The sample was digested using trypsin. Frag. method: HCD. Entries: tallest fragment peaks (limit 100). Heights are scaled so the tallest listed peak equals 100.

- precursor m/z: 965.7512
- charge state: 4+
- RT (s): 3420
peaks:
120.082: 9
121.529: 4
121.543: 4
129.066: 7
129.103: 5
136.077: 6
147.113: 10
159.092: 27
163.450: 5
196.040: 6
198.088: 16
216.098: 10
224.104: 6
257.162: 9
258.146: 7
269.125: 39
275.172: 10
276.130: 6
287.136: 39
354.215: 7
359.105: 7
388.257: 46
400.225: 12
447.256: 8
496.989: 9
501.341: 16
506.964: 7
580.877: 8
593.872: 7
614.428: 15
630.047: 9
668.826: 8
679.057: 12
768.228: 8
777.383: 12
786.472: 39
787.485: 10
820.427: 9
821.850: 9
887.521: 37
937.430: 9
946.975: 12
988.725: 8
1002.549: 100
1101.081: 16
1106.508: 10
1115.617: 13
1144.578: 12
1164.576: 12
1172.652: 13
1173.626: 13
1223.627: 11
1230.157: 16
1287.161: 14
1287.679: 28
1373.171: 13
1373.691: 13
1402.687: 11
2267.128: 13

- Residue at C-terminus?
  K, lysine.

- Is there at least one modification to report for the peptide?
  No, none.

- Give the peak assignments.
  m/z 120.082: imm. F
m/z 129.066: b2+
m/z 129.103: y1-H2O+
m/z 147.113: y1+
m/z 159.092: imm. W
m/z 198.088: b3-H2O+
m/z 216.098: b3+
m/z 257.162: y2-H2O+
m/z 258.146: y2-NH3+
m/z 269.125: b4-H2O+
m/z 275.172: y2+
m/z 287.136: b4+
m/z 388.257: y3+
m/z 400.225: b5+
m/z 501.341: y4+
m/z 614.428: y5+
m/z 786.472: y7+
m/z 887.521: y8+
m/z 1002.549: y9+
m/z 1101.081: b21++
m/z 1172.652: y11+
m/z 1287.161: b24++
m/z 1287.679: y12+
m/z 1373.171: b26++

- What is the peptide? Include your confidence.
  1) GASAINWTLIHGDKKGGFSIFWADDGLDTGDLLLQK (prob. 0.99)

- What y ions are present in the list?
  y1, y2, y3, y4, y5, y7, y8, y9, y11 and y12.

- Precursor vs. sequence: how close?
  With a calculated m/z of 965.7468, the error comes to +4.6 ppm.

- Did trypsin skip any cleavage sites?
  Yes, 2: after K14 and K15.